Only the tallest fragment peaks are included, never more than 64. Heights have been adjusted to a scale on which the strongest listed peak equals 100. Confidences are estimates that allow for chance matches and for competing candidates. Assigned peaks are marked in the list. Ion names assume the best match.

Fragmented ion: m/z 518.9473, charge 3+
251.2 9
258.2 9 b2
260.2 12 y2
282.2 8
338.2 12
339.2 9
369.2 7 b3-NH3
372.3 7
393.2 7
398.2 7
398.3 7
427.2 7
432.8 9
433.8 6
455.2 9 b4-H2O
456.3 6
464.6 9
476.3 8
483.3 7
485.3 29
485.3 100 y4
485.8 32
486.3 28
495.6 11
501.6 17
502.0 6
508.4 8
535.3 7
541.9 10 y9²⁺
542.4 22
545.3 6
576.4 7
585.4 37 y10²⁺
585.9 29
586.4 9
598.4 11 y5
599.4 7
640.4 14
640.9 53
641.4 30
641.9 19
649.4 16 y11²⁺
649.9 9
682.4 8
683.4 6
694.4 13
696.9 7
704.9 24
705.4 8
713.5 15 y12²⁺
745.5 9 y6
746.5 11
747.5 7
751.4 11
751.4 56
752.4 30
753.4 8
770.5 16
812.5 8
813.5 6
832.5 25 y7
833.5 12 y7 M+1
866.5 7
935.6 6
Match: EQQSLHSFLPQIK
Assignment confidence: almost certain, 99%
PTMs: none
Calculated monoisotopic mass: 1553.8202 Da
Precursor mass error: -0.1 ppm
Cleavages seen: 9 of 12
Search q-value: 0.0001
Taxon: Saccharomyces cerevisiae
Stretches of unproven order: L5-H6, P10-Q11, I12-K13

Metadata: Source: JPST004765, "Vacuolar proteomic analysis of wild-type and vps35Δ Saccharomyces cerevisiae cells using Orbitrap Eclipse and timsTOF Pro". In terms of species, the sample is from Saccharomyces cerevisiae. Sample conditions: strain: BY4741; material: isolated vacuoles; genotype: vps35 deletion; time: stationary phase. The proteins underwent trypsin digestion. Low-resolution MS/MS; allow 0.5 m/z on fragment masses.